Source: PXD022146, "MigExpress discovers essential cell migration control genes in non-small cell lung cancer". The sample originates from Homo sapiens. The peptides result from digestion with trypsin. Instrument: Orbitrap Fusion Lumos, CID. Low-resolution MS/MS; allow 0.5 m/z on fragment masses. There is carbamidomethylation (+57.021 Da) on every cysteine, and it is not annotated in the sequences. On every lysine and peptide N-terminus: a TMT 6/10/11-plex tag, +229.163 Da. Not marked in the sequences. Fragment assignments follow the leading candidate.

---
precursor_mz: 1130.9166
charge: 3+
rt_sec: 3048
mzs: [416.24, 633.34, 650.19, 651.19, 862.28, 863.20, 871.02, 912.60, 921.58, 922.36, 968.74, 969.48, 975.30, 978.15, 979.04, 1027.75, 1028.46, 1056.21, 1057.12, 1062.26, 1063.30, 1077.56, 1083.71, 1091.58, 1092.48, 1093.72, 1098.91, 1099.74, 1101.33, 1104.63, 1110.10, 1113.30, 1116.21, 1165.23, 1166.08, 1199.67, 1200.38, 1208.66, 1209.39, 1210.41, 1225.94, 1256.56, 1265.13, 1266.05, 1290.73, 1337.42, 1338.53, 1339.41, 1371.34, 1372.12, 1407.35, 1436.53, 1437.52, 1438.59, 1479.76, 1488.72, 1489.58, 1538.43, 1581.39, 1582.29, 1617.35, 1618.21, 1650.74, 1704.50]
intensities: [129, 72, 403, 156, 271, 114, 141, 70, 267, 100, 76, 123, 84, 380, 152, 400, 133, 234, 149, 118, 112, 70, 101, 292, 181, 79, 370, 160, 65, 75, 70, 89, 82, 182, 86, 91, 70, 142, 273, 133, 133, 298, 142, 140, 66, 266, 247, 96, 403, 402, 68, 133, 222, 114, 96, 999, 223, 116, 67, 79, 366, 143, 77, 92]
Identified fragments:
| m/z | ion |
|---|---|
| 650.19 | y5 |
| 862.28 | y7 |
| 975.30 | y8 |
| 1062.26 | y9 |
| 1209.39 | y10 |
| 1337.42 | y12 |
| 1436.53 | y13 |
| 1650.74 | y15 |
| 1225.94 | y21^2 |
| 1488.72 | y25^2 |
| 416.24 | b2 |
| 871.02 | b12^2 |
| 921.58 | b13^2 |
| 978.15 | b14^2 |
| 1027.75 | b15^2 |
| 1056.21 | b16^2 |
| 1091.58 | b17^2 |
| 1165.23 | b18^2 |
| 1208.66 | b19^2 |
| 1265.13 | b20^2 |
| 1371.34 | b22^2 |
| 912.60 | b13-H2O^2 |
| 968.74 | b14-H2O^2 |
| 1199.67 | b19-H2O^2 |
| 1256.56 | b20-NH3^2 or b20-H2O^2 |
| 651.19 | y5 iso1 |
| 863.20 | y7 iso1 |
| 1210.41 | y10 iso1 |
| 1338.53 | y12 iso1 |
Putative peptide: SVPIWERAPWCETIVGAFSLPDQYSPR
ID confidence: 99%
Molecular formula: C153[13C]4H233N38[15N]O43S; Intensity explained: 59%; Organism: Homo sapiens; Residues the ladder does not order: S1-V2, P3-E6, R7-E12, P21-D22, Q23-R27